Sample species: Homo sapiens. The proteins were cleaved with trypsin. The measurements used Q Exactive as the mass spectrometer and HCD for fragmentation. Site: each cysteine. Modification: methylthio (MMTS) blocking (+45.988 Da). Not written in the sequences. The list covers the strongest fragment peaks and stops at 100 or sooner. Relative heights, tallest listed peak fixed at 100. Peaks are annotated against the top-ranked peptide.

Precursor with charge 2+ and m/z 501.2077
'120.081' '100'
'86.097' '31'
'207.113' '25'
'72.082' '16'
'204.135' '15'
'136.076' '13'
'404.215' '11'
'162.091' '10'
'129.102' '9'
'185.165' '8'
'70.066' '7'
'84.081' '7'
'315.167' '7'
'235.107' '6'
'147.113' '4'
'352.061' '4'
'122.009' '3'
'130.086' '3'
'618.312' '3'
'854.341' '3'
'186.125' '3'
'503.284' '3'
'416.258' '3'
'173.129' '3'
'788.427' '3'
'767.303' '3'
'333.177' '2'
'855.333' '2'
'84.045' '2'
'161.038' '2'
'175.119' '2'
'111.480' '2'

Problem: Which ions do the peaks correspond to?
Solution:
imm. F 120.081
a2 207.113
imm. V 72.082
y2 204.135
y4 404.215
y1-H2O 129.102
imm. K-NH3 84.081
y3-H2O 315.167
b2 235.107
y1 147.113
SCD internal 352.061
y1-NH3 130.086
y6 618.312
y8 854.341
y2-H2O 186.125
y5 503.284
y7 767.303
y3 333.177
imm. E-H2O 84.045

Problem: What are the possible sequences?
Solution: FSCDVAEGK
Estimated confidence: secure
Competing matches: n/a

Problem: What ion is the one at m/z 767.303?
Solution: Peak m/z 767.303 -> y7: the last 7 residues (CDVAEGK), charge 1+.

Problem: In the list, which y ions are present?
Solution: y1, y2, y3, y4, y5, y6, y7 and y8.

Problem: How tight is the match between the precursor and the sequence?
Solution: A theoretical m/z of 501.2070 puts the error at +1.4 ppm.